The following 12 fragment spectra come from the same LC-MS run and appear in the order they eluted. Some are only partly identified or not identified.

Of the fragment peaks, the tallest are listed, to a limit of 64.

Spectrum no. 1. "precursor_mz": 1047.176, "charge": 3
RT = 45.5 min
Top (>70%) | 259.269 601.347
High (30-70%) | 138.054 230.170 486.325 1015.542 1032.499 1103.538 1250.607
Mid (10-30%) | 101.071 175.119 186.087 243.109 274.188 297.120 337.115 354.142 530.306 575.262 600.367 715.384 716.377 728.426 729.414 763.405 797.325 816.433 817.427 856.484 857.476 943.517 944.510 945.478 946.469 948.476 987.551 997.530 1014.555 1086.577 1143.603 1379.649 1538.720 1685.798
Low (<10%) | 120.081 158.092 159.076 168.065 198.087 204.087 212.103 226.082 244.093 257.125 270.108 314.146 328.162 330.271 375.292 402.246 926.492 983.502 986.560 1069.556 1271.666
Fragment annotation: y1+ +R = 175.119 | y2+ +V = 274.188 | y3+ +Q = 402.246 | y4+ +Q = 530.306 | y5+ +A = 601.347 | y6+ +N = 715.384 | y7+ +T = 816.433 | y8+ +E = 945.478 | y9+ +S = 1032.499 | y10+ +A = 1103.538 | y11+ +F = 1250.607 | y12+ +E = 1379.649 | b2+ +K(+229.16)Q = 486.325 | b3+ +N = 600.367 | b4+ +Q = 728.426 | b5+ +Q = 856.484 | b6+ +S = 943.517 | b7+ +A = 1014.555 | y1-NH3+ = 158.092 | b6-NH3+ = 926.492 | b7-NH3+ = 997.530 | a1+ = 330.271 | a7+ = 986.560 | int SA = 159.076 | int GQ = 186.087 | int QN = 243.109 | int QQ = 257.125 | int QGQ = 314.146 | int AQQ = 328.162 | Q immonium = 101.071 | F immonium = 120.081 | intact tag = 230.170
Sequence: K(+229.16)QNQQSAAGQGQFGTEFASETNAQQVR [70%]; else (+229.16)-KQNQQSAAGQGQFGTEFASETNAQQVR [20%]
Precursor neutral mass: 3138.506 Da

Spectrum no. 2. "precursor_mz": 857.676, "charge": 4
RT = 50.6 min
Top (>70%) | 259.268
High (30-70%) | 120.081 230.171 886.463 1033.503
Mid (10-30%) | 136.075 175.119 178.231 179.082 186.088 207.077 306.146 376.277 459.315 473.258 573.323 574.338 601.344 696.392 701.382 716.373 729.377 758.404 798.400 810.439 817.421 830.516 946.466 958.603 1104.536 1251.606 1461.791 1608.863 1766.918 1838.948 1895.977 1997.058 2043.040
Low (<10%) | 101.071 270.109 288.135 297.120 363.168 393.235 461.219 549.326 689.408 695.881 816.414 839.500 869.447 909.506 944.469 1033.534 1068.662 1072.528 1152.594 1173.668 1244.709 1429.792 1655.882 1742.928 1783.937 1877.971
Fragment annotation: y1+ +R = 175.119 | y5+ = 601.344 | y6+ +D = 716.373 | y7+ +T = 817.421 | y8+ +E = 946.466 | y9+ +S = 1033.503 | y10+ +A = 1104.536 | y11+ +F = 1251.606 | b3+ +(+229.16)-K(+229.16)QN(+0.98) = 830.516 | b6+ +QQS = 1173.668 | b7+ +A = 1244.709 | b9+ +GQ = 1429.792 | b12+ +QGQ = 1742.928 | int FGT-H2O = 288.135 | int FGT = 306.146 | int QGQF = 461.219 | Q immonium = 101.071 | F immonium = 120.081 | intact tag = 230.171
Sequence: (+229.16)-K(+229.16)QN(+0.98)QQSAGQQGQFGTEFASETDAQQVR [80%]; else (+229.16)-K(+229.16)Q(+0.98)NQQSAGQQGQFGTEFASETDAQQVR [15%]
Precursor neutral mass: 3426.675 Da

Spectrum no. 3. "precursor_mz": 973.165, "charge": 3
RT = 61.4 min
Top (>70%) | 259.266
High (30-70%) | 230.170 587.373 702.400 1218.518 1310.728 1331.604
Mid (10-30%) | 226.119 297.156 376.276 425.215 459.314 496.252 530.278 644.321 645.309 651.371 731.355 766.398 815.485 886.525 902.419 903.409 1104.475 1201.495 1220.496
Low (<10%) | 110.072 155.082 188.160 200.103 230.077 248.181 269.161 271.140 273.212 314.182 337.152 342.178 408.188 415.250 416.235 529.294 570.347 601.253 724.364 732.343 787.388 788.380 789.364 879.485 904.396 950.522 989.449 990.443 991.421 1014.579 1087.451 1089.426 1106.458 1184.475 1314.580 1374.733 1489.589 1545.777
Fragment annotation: y1+ +K(+229.16) = 376.276 | y3+ +QM(+15.99) = 651.371 | y4+ +D = 766.398 | y5+ +I = 879.485 | y6+ +A = 950.522 | y11+ = 1374.733 | b2+ +(+229.16)-AN(+0.98) = 416.235 | b3+ +N = 530.278 | b4+ +N = 644.321 | b5+ +S = 731.355 | b6+ +G = 788.380 | b7+ +N = 902.419 | b8+ +S = 989.449 | b9+ +N(+0.98) = 1104.475 | b10+ +N = 1218.518 | b11+ +L = 1331.604 | y2-CH4SO+ = 459.314 | y3-CH4SO+ = 587.373 | y4-CH4SO+ = 702.400 | y5-CH4SO+ = 815.485 | y6-CH4SO+ = 886.525 | y7-CH4SO+ = 1014.579 | y11-CH4SO+ = 1310.728 | b9-NH3+ = 1087.451 | b10-NH3+ = 1201.495 | b11-NH3+ = 1314.580 | a1+ = 273.212 | int GAA = 200.103 | int PGA = 226.119 | int AAQ = 271.140 | int PGAA = 297.156 | int AAQA = 342.178 | int PGAAQ = 425.215 | int PGAAQA = 496.252 | intact tag = 230.170
Sequence: (+229.16)-AN(+0.98)NNSGNSN(+0.98)NLLVPGAAQAIDQM(+15.99)K(+229.16) [40%]; else (+229.16)-ANN(+0.98)NSGNSN(+0.98)NLLVPGAAQAIDQM(+15.99)K(+229.16) [35%]; else (+229.16)-ANNN(+0.98)SGNSN(+0.98)NLLVPGAAQAIDQM(+15.99)K(+229.16) [15%]
Precursor neutral mass: 2916.473 Da

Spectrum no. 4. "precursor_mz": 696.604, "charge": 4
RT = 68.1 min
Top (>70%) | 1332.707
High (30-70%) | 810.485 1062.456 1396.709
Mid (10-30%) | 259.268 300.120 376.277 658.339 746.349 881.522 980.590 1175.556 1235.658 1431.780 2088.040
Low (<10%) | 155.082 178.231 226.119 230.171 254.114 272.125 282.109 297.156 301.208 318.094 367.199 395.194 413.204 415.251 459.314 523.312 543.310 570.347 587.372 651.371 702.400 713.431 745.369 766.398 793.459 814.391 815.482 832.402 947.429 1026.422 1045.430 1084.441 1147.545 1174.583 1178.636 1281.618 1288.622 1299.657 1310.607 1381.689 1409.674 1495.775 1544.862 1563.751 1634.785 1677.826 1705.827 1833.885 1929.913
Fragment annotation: y1+ +K(+229.16) = 376.277 | y2+ +M(+15.99) = 523.312 | y3+ +Q = 651.371 | y4+ +D = 766.398 | b1+ +(+229.16)-A = 301.208 | b2+ +N = 415.251 | b3+ +Q = 543.310 | b8+ = 1084.441 | b10+ +LL = 1310.607 | b11+ +V = 1409.674 | b13+ +PG = 1563.751 | b14+ +A = 1634.785 | b15+ +A = 1705.827 | b16+ +Q = 1833.885 | y2-CH4SO+ = 459.314 | y3-CH4SO+ = 587.372 | y4-CH4SO+ = 702.400 | y5-CH4SO+ = 815.482 | b6-NH3+ = 814.391 | a11+ = 1381.689 | a15+ = 1677.826 | intact tag = 230.171
Sequence: (+229.16)-ANQNSSNDLLVPGAAQAIDQM(+15.99)K(+229.16), carrying an aluminium ion in place of three protons (+23.958 Da) at an undetermined site [40%]; else none of these [60%]
Precursor neutral mass: 2782.387 Da

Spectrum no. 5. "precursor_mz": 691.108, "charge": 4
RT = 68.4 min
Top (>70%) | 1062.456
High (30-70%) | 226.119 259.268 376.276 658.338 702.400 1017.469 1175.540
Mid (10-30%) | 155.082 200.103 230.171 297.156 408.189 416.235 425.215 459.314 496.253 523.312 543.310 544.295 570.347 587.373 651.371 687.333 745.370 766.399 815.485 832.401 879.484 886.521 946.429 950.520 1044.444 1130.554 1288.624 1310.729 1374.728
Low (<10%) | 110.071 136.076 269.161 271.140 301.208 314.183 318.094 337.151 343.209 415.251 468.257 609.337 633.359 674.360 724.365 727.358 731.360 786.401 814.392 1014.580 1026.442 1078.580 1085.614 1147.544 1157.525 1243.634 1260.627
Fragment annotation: y1+ +K(+229.16) = 376.276 | y2+ +M(+15.99) = 523.312 | y3+ +Q = 651.371 | y4+ +D = 766.399 | y5+ +I = 879.484 | y6+ +A = 950.520 | y7+ +Q = 1078.580 | y11+ = 1374.728 | b1+ +(+229.16)-A = 301.208 | b2+ +N(+0.98) = 416.235 | b3+ +Q = 544.295 | b4+ +N = 658.338 | b5+ +S = 745.370 | b6+ +S = 832.401 | b8+ +N(+0.98)D = 1062.456 | b9+ +L = 1175.540 | b10+ +L = 1288.624 | y2-CH4SO+ = 459.314 | y3-CH4SO+ = 587.373 | y3-H2O+ = 633.359 | y4-CH4SO+ = 702.400 | y5-CH4SO+ = 815.485 | y6-CH4SO+ = 886.521 | y7-CH4SO+ = 1014.580 | y8-CH4SO+ = 1085.614 | y11-CH4SO+ = 1310.729 | b5-H2O+ = 727.358 | b6-H2O+ = 814.392 | b8-H2O+ = 1044.444 | b9-H2O+ = 1157.525 | a9+ = 1147.544 | a10+ = 1260.627 | int PG = 155.082 | int AQ = 200.103 | int PGA = 226.119 | int AAQ = 271.140 | int PGAA = 297.156 | int SN(+0.98)D = 318.094 | int PGAAQ = 425.215 | int PGAAQA = 496.253 | intact tag = 230.171
Sequence: (+229.16)-AN(+0.98)QNSSN(+0.98)DLLVPGAAQAIDQM(+15.99)K(+229.16) [45%]; else (+229.16)-ANQN(+0.98)SSN(+0.98)DLLVPGAAQAIDQM(+15.99)K(+229.16) [45%]; else (+229.16)-ANQ(+0.98)NSSN(+0.98)DLLVPGAAQAIDQM(+15.99)K(+229.16) [5%]
Precursor neutral mass: 2760.403 Da

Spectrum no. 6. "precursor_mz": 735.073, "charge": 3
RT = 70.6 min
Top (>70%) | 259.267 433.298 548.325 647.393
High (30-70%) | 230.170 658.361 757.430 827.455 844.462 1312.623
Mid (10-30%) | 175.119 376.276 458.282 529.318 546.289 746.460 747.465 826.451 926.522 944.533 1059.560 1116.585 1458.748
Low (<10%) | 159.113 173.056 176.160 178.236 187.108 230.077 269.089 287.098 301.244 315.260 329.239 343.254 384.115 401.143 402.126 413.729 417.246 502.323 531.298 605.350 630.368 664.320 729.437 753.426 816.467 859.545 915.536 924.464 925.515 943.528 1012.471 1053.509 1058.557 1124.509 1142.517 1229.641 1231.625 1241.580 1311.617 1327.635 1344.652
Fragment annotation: y1+ +K(+229.16) = 376.276 | y2+ +G = 433.298 | y3+ +N(+0.98) = 548.325 | y4+ +V = 647.393 | y5+ +V = 746.460 | y6+ +L = 859.545 | b1+ +(+229.16)-L = 343.254 | b2+ +D = 458.282 | b3+ +A = 529.318 | b4+ +E = 658.361 | b5+ +V = 757.430 | b6+ +S = 844.462 | b7+ +V = 943.528 | b8+ +D = 1058.557 | y3-NH3+ = 531.298 | y4-NH3+ = 630.368 | y5-NH3+ = 729.437 | b6-H2O+ = 826.451 | b7-H2O+ = 925.515 | a1+ = 315.260 | a6+ = 816.467 | a7+ = 915.536 | int VS-CO = 159.113 | int DG = 173.056 | int VS = 187.108 | int DGN = 287.098 | int DGNN = 401.143 | intact tag = 230.170 | y5+ M+1 = 747.465 | b6-H2O+ M+1 = 827.455 | b7-H2O+ M+1 = 926.522 | b7+ M+1 = 944.533 | b8+ M+1 = 1059.560
Sequence: (+229.16)-LDAEVSVDGNNLVVN(+0.98)GK(+229.16) with an M+1 precursor [65%]; else (+229.16)-LDAEVSVDGNN(+0.98)LVVN(+0.98)GK(+229.16) [20%]; else (+229.16)-LDAEVSVDGN(+0.98)NLVVN(+0.98)GK(+229.16) [5%]
Precursor neutral mass: 2202.197 Da (M+1 peak)

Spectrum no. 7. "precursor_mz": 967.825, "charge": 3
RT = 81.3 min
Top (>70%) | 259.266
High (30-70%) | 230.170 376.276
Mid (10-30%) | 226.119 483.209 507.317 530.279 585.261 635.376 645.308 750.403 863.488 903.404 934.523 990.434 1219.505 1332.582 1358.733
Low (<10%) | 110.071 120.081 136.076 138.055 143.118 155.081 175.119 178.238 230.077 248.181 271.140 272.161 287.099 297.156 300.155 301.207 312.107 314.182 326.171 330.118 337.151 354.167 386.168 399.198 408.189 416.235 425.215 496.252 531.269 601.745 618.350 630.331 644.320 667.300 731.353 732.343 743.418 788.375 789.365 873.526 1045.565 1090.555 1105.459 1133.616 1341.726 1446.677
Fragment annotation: y1+ +K(+229.16) = 376.276 | y2+ +M = 507.317 | y3+ +Q = 635.376 | y4+ +D = 750.403 | y5+ +I = 863.488 | y6+ +A = 934.523 | y8+ +AQ = 1133.616 | y11+ +PGA = 1358.733 | b1+ +(+229.16)-A = 301.207 | b2+ +N(+0.98) = 416.235 | b3+ +N = 530.279 | b4+ +N = 644.320 | b5+ +S = 731.353 | b6+ +G = 788.375 | b7+ +N(+0.98) = 903.404 | b8+ +S = 990.434 | y3-NH3+ = 618.350 | y7-NH3+ = 1045.565 | int PGA = 226.119 | int AAQ = 271.140 | int PGAA = 297.156 | int AID = 300.155 | int PGAAQ = 425.215 | int PGAAQA = 496.252 | intact tag = 230.170
Sequence: (+229.16)-AN(+0.98)NNSGN(+0.98)SNNLLVPGAAQAIDQMK(+229.16) [70%]; else (+229.16)-AN(+0.98)NN(+0.98)SGNSNNLLVPGAAQAIDQMK(+229.16) [15%]; else none of these [15%]
Precursor neutral mass: 2900.453 Da

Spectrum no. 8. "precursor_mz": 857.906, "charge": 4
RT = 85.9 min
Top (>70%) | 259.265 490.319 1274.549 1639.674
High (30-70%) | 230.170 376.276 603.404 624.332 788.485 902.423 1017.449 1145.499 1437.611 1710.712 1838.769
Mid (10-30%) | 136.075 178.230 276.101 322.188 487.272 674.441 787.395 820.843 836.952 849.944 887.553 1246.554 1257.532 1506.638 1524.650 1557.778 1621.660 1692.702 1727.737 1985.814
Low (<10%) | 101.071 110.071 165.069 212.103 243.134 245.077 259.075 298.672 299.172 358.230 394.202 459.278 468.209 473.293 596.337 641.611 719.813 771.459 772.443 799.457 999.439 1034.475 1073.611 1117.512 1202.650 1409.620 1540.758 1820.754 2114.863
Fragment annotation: y1+ +K(+229.16) = 376.276 | y2+ +N = 490.319 | y3+ +L = 603.404 | y4+ +A = 674.441 | y5+ +N = 788.485 | y6+ +V = 887.553 | y8+ +DA = 1073.611 | y9+ +E = 1202.650 | b1+ +(+229.16)-Q = 358.230 | b2+ +E = 487.272 | b3+ +H = 624.332 | b4+ +Y = 787.395 | b4++ = 394.202 | b5+ +N(+0.98) = 902.423 | b6+ +D = 1017.449 | b7+ +Q = 1145.499 | b8+ +E = 1274.549 | b9+ +Y = 1437.611 | b10+ +S = 1524.650 | b11+ +D = 1639.674 | b12+ +A = 1710.712 | b13+ +Q = 1838.769 | b14+ +M(+15.99) = 1985.814 | y2-NH3+ = 473.293 | y5-NH3+ = 771.459 | b6-H2O+ = 999.439 | b8-NH3+ = 1257.532 | b10-H2O+ = 1506.638 | b11-H2O+ = 1621.660 | b12-H2O+ = 1692.702 | b13-H2O+ = 1820.754 | a2+ = 459.278 | a3+ = 596.337 | a7+ = 1117.512 | a8+ = 1246.554 | a9+ = 1409.620 | int LE = 243.134 | int ED = 245.077 | int QM(+15.99) = 276.101 | int NAL = 299.172 | Q immonium = 101.071 | H immonium = 110.071 | Y immonium = 136.075 | intact tag = 230.170
Sequence: (+229.16)-QEHYN(+0.98)DQEYSDAQM(+15.99)QLEDAVNALNK(+229.16) [99%]
Formula: C139[13C]8H224N36[15N]2O54S
Explained intensity: 81%
Bond coverage: 22 of 24
Precursor neutral mass: 3427.595 Da
Order taken from the database: Q15-L16, D18-A19

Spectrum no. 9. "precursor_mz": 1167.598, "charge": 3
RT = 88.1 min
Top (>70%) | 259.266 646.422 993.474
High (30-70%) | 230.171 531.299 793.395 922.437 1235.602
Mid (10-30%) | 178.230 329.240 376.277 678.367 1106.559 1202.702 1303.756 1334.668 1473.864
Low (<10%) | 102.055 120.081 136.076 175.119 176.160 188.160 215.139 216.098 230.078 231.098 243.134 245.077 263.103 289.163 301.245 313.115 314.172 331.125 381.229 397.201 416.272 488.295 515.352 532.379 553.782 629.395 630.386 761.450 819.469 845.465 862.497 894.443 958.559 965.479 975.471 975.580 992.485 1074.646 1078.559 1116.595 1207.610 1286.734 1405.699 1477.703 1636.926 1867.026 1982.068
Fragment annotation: y1+ +K(+229.16) = 376.277 | y2+ +R = 532.379 | y3+ +N = 646.422 | y4+ +N(+0.98) = 761.450 | y4++ = 381.229 | y5+ +T = 862.497 | y6+ +I = 975.580 | y6++ = 488.295 | y7+ +V = 1074.646 | y9+ +GA = 1202.702 | y10+ +T = 1303.756 | y12+ +GL = 1473.864 | y13+ +Y = 1636.926 | y15+ +TE = 1867.026 | b1+ +(+229.16)-V = 329.240 | b2+ +S = 416.272 | b3+ +D = 531.299 | b4+ +F = 678.367 | b5+ +D = 793.395 | b6+ +E = 922.437 | b7+ +A = 993.474 | b8+ +L = 1106.559 | b9+ +E = 1235.602 | b10+ +V = 1334.668 | b11+ +A = 1405.699 | y2-NH3+ = 515.352 | y3-NH3+ = 629.395 | y5-NH3+ = 845.465 | y6-NH3+ = 958.559 | y10-NH3+ = 1286.734 | b7-H2O+ = 975.471 | a1+ = 301.245 | a6+ = 894.443 | a7+ = 965.479 | a8+ = 1078.559 | a9+ = 1207.610 | int LT = 215.139 | int NN(+0.98) = 230.078 | int TE = 231.098 | int LE = 243.134 | int DE = 245.077 | int DF = 263.103 | int NN(+0.98)T-H2O = 313.115 | int EAL = 314.172 | int NN(+0.98)T = 331.125 | E immonium = 102.055 | F immonium = 120.081 | Y immonium = 136.076 | intact tag = 230.171
Sequence: (+229.16)-VSDFDEALEVANN(+0.98)TEYGLTGAVITN(+0.98)NRK(+229.16) [65%]; else (+229.16)-VSDFDEALEVAN(+0.98)NTEYGLTGAVITN(+0.98)NRK(+229.16) [20%]; else (+229.16)-VSDFDEALEVANNTEYGLTGAVITN(+0.98)NRK(+229.16) with an M+1 precursor [10%]
Precursor neutral mass: 3499.772 Da

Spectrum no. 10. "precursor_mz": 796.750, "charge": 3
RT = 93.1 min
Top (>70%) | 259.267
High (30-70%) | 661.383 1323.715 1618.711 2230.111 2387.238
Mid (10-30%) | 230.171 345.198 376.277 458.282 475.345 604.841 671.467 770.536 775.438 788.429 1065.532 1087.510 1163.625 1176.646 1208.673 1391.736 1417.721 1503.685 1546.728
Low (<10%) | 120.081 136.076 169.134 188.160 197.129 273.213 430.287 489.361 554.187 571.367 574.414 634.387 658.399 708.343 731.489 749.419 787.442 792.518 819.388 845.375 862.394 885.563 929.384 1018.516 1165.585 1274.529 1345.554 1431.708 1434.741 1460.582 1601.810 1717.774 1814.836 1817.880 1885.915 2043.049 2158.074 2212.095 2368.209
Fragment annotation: y1+ +K(+229.16) = 376.277 | y2+ +V = 475.345 | y3+ +V = 574.414 | y4+ +P = 671.467 | y5+ +V = 770.536 | y6+ +D = 885.563 | y9+ +PGD(+21.98) = 1176.646 | y10+ +F = 1323.715 | y12+ +YD = 1601.810 | y14+ +SE = 1817.880 | b1+ +(+229.16)-D = 345.198 | b2+ +L = 458.282 | b3+ +L = 571.367 | b4+ +S = 658.399 | b5+ +E = 787.442 | b7+ +YD = 1065.532 | b11+ = 1503.685 | b12+ +D = 1618.711 | b13+ +V = 1717.774 | b14+ +P = 1814.836 | a2+ = 430.287 | F immonium = 120.081 | Y immonium = 136.076 | intact tag = 230.171
Sequence: (+229.16)-DLLSEYDFPGDDVPVVK(+229.16) with a sodium ion in place of a proton (+21.982 Da); the site is not settled [90%]
Precursor neutral mass: 2387.228 Da

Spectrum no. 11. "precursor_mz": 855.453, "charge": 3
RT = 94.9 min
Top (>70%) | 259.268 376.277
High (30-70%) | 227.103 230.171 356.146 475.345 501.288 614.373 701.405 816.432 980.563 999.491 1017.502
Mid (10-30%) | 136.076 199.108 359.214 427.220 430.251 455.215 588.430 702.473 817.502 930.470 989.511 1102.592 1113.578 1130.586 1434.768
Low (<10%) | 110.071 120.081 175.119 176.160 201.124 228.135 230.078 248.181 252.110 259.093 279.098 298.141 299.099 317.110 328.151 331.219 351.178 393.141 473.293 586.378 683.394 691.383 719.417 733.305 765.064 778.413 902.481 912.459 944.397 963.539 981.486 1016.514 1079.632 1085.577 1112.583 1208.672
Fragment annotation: y1+ +K(+229.16) = 376.277 | y2+ +V = 475.345 | y3+ +L = 588.430 | y4+ +N = 702.473 | y5+ +D = 817.502 | y6+ +Y = 980.563 | y7+ +V = 1079.632 | y8+ +E = 1208.672 | y10+ +PE = 1434.768 | b1+ +(+229.16)-E = 359.214 | b2+ +A = 430.251 | b3+ +A = 501.288 | b4+ +L = 614.373 | b5+ +S = 701.405 | b6+ +N(+0.98) = 816.432 | b7+ +N = 930.470 | b8+ +S = 1017.502 | b9+ +I = 1130.586 | y6-NH3+ = 963.539 | b5-H2O+ = 683.394 | b7-H2O+ = 912.459 | b8-H2O+ = 999.491 | b9-H2O+ = 1112.583 | a1+ = 331.219 | a3+ = 473.293 | a4+ = 586.378 | a7+ = 902.481 | a8+ = 989.511 | a9+ = 1102.592 | int PE-CO = 199.108 | int LS = 201.124 | int PE = 227.103 | int NL = 228.135 | int N(+0.98)N = 230.078 | int EE = 259.093 | int YD = 279.098 | int SN(+0.98)N-H2O = 299.099 | int SN(+0.98)N = 317.110 | int PEE = 356.146 | int YDN = 393.141 | int SIPE = 427.220 | int PEEV = 455.215 | int PEEVYD = 733.305 | Y immonium = 136.076 | intact tag = 230.171
Sequence: (+229.16)-EAALSN(+0.98)NSIPEEVYDNLVK(+229.16) [95%]
Formula: C107[13C]8H184N24[15N]2O39
Explained intensity: 84%
Bond coverage: 17 of 18
Precursor neutral mass: 2563.337 Da
Order taken from the database: P10-E11

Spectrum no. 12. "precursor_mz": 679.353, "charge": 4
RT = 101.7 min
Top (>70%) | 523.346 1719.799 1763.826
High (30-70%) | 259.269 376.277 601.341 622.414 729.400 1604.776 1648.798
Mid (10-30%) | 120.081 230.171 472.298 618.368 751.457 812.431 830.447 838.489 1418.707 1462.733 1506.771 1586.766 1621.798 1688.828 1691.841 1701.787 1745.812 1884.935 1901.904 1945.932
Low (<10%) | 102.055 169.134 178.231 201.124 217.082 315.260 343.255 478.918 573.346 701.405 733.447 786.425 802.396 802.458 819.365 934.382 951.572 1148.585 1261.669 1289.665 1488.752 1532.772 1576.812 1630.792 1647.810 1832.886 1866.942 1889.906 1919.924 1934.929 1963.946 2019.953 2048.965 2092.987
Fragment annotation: y1+ +K(+229.16) = 376.277 | y2+ +F = 523.346 | y3+ +V = 622.414 | y4+ +E = 751.457 | y5+ +S = 838.489 | y6+ +L = 951.572 | y13+ = 1688.828 | b1+ +(+229.16)-I = 343.255 | b2+ +E = 472.298 | b3+ +E = 601.341 | b4+ +Q = 729.400 | b5+ +T = 830.447 | b11+ = 1462.733 | b13+ +AD = 1648.798 | b14+ +D = 1763.826 | b16+ +LS = 1963.946 | b17+ +E = 2092.987 | y4-H2O+ = 733.447 | y15-H2O+ = 1866.942 | b5-H2O+ = 812.431 | b13-H2O+ = 1630.792 | b14-H2O+ = 1745.812 | b16-H2O+ = 1945.932 | a1+ = 315.260 | a3+ = 573.346 | a4+ = 701.405 | a5+ = 802.458 | int LS = 201.124 | int SE = 217.082 | E immonium = 102.055 | F immonium = 120.081 | intact tag = 230.171
Sequence: (+229.16)-IEEQTPVGVLEADDLSEVFK(+229.16) and a potassium ion in place of a proton (+37.956 Da), position not fixed by the fragments [90%]
Precursor neutral mass: 2713.383 Da

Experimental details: The sample under study is from Bacillus subtilis PY79. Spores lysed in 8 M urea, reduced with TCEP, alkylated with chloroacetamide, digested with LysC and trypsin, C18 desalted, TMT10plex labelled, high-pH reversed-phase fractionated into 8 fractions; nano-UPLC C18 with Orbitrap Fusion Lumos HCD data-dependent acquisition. Cleaved with trypsin.